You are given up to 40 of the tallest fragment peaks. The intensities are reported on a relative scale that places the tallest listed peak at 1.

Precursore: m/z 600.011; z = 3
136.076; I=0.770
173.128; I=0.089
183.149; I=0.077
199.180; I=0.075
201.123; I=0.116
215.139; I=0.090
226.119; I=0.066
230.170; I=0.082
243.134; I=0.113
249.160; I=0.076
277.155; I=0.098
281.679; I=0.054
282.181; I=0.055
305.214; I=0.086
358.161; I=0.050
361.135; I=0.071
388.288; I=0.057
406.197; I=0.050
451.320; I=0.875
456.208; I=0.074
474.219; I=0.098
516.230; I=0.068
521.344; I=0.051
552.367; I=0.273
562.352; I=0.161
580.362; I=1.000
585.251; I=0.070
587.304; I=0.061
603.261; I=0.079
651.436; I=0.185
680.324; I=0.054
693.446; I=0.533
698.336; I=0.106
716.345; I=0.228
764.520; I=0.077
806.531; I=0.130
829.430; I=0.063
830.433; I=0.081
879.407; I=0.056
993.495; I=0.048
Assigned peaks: 451.320: y1; 580.362: y2; 693.446: y3; 806.531: y4; 201.123: b2; 474.219: b5; 587.304: b6; 716.345: b7; 829.430: b8; 562.352: y2-H2O; 281.679: y2-H2O++; 456.208: b5-H2O; 698.336: b7-H2O; 173.128: a2; 215.139: internal-IE-CO; 243.134: internal-IE; 249.160: internal-IY-CO; 277.155: internal-IY; 358.161: internal-DIE; 361.135: internal-SSAD; 406.197: internal-EIY; 136.076: immonium Y; 305.214: intact tag
Top candidate: LSSADIEIYLLEK[TMTpro]
Confidence in the match: 99%
Mods: a TMTpro tag on K13
Chemical formula: C76[13C]7H137N15[15N]2O26
Intensity explained: 77%
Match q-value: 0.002
Protein: Myosin heavy chain, cardiac muscle isoform isoform X3 (LOC103050634, A0A9F2QWV4)
Position in protein: 347-359
Protein's organism: Python bivittatus
Order not fixed by the main ion series: L1-S2, S3-D5

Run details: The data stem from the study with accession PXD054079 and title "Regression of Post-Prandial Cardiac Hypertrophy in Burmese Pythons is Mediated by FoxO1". Biological source: Python bivittatus. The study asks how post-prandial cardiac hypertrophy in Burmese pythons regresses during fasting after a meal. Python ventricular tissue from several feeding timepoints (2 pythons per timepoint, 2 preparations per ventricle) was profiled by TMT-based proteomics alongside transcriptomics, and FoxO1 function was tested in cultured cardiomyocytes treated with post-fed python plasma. Recorded for this sample: material: heart ventricle tissue; mixed: pooled feeding timepoints (TMT multiplex). Enzymatic digestion was performed using trypsin. Spectrometer: Q Exactive HF-X. Processing: isotope clusters collapsed and converted to charge 1; other peaks left as measured.